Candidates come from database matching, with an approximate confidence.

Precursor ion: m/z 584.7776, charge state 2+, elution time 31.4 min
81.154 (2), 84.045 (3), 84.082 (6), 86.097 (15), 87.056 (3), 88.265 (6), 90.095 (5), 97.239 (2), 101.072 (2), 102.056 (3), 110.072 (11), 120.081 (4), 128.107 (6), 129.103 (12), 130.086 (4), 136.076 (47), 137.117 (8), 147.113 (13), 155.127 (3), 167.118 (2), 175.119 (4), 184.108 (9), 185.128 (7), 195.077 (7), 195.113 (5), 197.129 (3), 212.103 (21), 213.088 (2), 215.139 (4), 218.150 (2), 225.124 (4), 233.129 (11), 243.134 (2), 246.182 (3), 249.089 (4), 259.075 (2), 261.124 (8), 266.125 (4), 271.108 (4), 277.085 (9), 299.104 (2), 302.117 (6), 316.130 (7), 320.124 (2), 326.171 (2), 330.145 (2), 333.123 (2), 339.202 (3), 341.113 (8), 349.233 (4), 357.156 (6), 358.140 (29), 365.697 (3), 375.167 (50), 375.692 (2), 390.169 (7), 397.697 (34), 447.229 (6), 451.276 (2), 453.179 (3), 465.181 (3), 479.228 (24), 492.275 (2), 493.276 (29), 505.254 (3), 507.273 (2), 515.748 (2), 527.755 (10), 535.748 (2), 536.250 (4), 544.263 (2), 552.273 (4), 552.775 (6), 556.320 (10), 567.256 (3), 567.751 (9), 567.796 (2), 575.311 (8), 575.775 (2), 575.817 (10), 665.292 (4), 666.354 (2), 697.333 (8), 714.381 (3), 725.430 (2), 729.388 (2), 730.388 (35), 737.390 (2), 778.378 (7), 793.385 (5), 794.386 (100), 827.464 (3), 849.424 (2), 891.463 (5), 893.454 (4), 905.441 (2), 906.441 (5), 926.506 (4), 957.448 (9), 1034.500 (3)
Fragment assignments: 185.128 = y1; 339.202 = y3; 493.276 = y5; 697.333 = y7; 794.386 = y8; 397.697 = y8^2+; 957.448 = y9; 479.228 = y9^2+; 527.755 = y10^2+; 212.103 = b2; 375.167 = b3; 167.118 = y1-18; 225.124 = y2-17; 730.388 = y8-64; 365.697 = y8-64^2+; 893.454 = y9-64; 447.229 = y9-64^2+; 195.077 = b2-17; 357.156 = b3-18; 358.140 = b3-17; 87.056 = a1; 184.108 = a2; 552.775 = prec-64^2+; 575.775 = prec-18^2+; 233.129 = internal PY-28; 261.124 = internal PY; 302.117 = internal PGM[Oxidation]; 465.181 = internal YPGM[Oxidation]; 136.076 = imm. Y
Best candidate: NPYPGM[Oxidation]PGPGR[Label:13C(6)15N(4)], 99%
Elemental formula: C44[13C]6H75N11[15N]4O15S | Theoretical neutral mass: 1167.5370 Da | Share of listed intensity explained: 61% | Backbone bonds with an ion: 7 of 10 | Source protein: IGF-II mRNA-binding protein, isoform L (Imp, M9NF14) | Position in protein: 129-139 | Precursor neutral mass: 1167.541 Da

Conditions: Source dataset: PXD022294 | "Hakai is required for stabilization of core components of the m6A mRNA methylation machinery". The sample comes from Drosophila melanogaster. The sample: strain: S2R+; material: cells; silac mix: Hakai knockdown (heavy) vs lacZ control knockdown (light), forward. For digestion, trypsin was used. Fragment spectra were generated by HCD and measured on Q Exactive Plus.